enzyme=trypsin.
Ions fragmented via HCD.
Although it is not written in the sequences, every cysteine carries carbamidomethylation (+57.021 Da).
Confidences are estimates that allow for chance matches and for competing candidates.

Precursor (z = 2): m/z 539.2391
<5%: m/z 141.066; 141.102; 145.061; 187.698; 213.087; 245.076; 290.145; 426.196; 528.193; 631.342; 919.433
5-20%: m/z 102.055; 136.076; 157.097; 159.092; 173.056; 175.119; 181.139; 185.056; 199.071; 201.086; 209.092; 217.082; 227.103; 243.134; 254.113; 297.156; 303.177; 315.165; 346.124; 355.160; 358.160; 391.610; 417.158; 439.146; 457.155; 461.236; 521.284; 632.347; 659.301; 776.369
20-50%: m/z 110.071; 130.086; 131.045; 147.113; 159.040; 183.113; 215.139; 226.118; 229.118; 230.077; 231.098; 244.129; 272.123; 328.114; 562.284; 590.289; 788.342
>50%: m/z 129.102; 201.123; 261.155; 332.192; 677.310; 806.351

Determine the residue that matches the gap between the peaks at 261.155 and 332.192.
Taking the difference yields 71.037, in agreement with alanine (A), residue mass 71.037.

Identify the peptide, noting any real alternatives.
(carb)-DLEDTEANK (near certain, 99%)

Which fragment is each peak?
147.113 y1 | 261.155 y2 | 332.192 y3 | 461.236 y4 | 562.284 y5 | 677.310 y6 | 806.351 y7 | 919.433 y8 | 159.040 b1 | 272.123 b2 | 129.102 y1-18 | 130.086 y1-17 | 315.165 y3-17 | 659.301 y6-18 | 788.342 y7-18 | 254.113 b2-18 | 131.045 a1 | 244.129 a2 | 199.071 int. DT-18 | 201.086 int. EA | 213.087 int. TE-18 | 215.139 int. LE-28 | 217.082 int. DT | 231.098 int. TE | 243.134 int. LE | 245.076 int. ED | 328.114 int. EDT-18 | 346.124 int. EDT | 358.160 int. LED | 417.158 int. DTEA | 102.055 immonium E

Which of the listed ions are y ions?
y1, y2, y3, y4, y5, y6, y7 and y8.